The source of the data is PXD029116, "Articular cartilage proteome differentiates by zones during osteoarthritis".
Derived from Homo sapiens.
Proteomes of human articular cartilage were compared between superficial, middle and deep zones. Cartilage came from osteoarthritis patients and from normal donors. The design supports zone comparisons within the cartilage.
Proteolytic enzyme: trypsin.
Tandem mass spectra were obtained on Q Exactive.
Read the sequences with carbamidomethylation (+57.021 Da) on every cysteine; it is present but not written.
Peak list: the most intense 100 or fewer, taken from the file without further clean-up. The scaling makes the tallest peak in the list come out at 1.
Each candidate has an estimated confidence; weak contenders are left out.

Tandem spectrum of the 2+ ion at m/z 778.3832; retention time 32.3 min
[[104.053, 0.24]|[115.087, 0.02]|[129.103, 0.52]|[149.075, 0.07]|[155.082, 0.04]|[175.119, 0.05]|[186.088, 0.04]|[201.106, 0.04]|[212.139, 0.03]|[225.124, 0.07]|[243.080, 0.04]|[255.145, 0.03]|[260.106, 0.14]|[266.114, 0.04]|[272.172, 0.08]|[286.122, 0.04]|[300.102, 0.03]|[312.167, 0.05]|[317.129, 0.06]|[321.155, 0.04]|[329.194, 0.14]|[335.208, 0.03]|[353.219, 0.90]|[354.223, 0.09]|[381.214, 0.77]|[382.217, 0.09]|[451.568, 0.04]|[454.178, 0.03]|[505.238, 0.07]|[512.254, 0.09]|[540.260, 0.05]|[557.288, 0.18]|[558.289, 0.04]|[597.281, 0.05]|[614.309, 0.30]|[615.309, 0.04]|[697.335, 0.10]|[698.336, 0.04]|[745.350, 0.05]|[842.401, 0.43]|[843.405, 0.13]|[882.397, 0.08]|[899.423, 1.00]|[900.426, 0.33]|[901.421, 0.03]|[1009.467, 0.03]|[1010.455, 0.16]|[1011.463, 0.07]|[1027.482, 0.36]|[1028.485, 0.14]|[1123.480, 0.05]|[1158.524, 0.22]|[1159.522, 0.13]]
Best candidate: QLGVMQGPMGPMGPR (prob. 99%)
Modifications: none; Elemental formula: C65H110N20O18S3; Error: +3.2 ppm; Explained intensity: 74%; Cleavages seen: 10 of 14; From protein: Collagen alpha-1(II) chain (COL2A1, P02458); Position in protein: 195-209; Protein's organism: Homo sapiens; Measured neutral mass: 1554.752 Da; Cleavage: one end was not made by the enzyme; Order not fixed by the main ion series: Q1-V4, P11-M12
Peak identities: immonium M = 104.053; GP internal = 155.082; y1 = 175.119; QG internal = 186.088; b2-17 = 225.124; y2-17 = 255.145; MQ internal = 260.106; y2 = 272.172; GPM internal = 286.122; y3-17 = 312.167; MQG internal = 317.129; y3 = 329.194; b4-17 = 381.214; b4-17 13C = 382.217; b5-17 = 512.254; y5-17 = 540.260; y5 = 557.288; y5 13C = 558.289; y6-17 = 597.281; y6 = 614.309; y6 13C = 615.309; b7-17 = 697.335; b7-17 13C = 698.336; y7 = 745.350; y8 = 842.401; y8 13C = 843.405; y9-17 = 882.397; y9 = 899.423; y9 13C = 900.426; y10-17 = 1010.455; y10-17 13C = 1011.463; y10 = 1027.482; y10 13C = 1028.485; y11 = 1158.524; y11 13C = 1159.522